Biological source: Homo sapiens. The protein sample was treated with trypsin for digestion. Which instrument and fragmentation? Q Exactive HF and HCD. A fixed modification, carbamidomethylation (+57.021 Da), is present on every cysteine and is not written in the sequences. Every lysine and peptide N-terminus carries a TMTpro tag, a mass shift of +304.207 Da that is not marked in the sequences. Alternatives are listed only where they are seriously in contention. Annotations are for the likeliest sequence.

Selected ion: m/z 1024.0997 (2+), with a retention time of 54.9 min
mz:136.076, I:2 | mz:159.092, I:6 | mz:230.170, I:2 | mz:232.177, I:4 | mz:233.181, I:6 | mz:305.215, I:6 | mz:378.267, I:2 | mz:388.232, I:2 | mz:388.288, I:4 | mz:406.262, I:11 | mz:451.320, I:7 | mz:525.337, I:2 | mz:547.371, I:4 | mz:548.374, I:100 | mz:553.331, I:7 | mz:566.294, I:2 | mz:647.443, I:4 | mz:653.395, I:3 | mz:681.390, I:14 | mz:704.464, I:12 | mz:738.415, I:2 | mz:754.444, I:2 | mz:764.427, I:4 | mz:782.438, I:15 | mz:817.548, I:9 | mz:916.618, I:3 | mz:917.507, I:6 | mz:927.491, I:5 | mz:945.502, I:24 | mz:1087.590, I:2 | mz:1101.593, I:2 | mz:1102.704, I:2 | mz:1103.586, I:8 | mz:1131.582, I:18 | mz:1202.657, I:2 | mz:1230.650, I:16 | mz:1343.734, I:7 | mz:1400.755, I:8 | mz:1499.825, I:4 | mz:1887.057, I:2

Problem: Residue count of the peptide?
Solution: Length: 12 residues.

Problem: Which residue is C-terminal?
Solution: K, that is, lysine.

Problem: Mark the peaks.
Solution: 451.320 y1 +K; 548.374 y2 +P; 647.443 y3 +V; 704.464 y4 +G; 817.548 y5 +L; 916.618 y6 +V; 1102.704 y7 +W; 406.262 b1 +T; 553.331 b2 +F; 681.390 b3 +Q; 782.438 b4 +T; 945.502 b5 +Y; 1131.582 b6 +W; 1230.650 b7 +V; 1343.734 b8 +L; 1400.755 b9 +G; 1499.825 b10 +V; 764.427 b4-18; 927.491 b5-18; 378.267 a1; 525.337 a2; 653.395 a3; 754.444 a4; 917.507 a5; 1103.586 a6; 1202.657 a7; 136.076 imm. Y; 159.092 imm. W; 305.215 whole tag

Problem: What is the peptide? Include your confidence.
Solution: TFQTYWVLGVPK
Confidence: confident, 99%

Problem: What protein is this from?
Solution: 5'-3' exonuclease PLD4 (PLD4, Q96BZ4), residues 260 to 271.

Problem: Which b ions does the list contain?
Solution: b1, b2, b3, b4, b5, b6, b7, b8, b9 and b10.

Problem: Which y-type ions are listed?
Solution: y1, y2, y3, y4, y5, y6 and y7.

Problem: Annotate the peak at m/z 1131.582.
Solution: The peak at m/z 1131.582 comes from b6, that is, the first 6 residues (TFQTYW), charge 1+.